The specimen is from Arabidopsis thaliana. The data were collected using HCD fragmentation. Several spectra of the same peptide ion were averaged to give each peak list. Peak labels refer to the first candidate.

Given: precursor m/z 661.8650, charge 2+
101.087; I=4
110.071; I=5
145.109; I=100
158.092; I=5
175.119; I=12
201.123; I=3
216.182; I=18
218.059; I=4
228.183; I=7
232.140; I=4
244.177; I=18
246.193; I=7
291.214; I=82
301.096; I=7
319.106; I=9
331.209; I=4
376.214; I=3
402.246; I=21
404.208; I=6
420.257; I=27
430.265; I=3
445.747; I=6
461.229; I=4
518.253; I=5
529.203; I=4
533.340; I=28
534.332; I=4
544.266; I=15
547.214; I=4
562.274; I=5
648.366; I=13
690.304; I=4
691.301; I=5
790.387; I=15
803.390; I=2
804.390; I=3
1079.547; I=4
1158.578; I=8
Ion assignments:
intact tag	145.109
a1+	216.182
internal-C[+57.0215]G	218.059
b1+	244.177
y1+	291.214
internal-C[+57.0215]GT-H2O	301.096
internal-C[+57.0215]GT	319.106
a2+	376.214
y2-H2O+	402.246
b2+	404.208
y2+	420.257
b3+	461.229
y3+	533.340
b4-H2O+	544.266
b4+	562.274
y4+	648.366
b6+	790.387
y8+	1079.547
Candidates:
1. [+144.1021]-VC[+57.0215]GTIDIEK[+144.1021] [0.99]
Formula: C51[13C]6H99N13[15N]2O18S | Calculated mass: 1321.7155 Da | Stretches of unproven order: none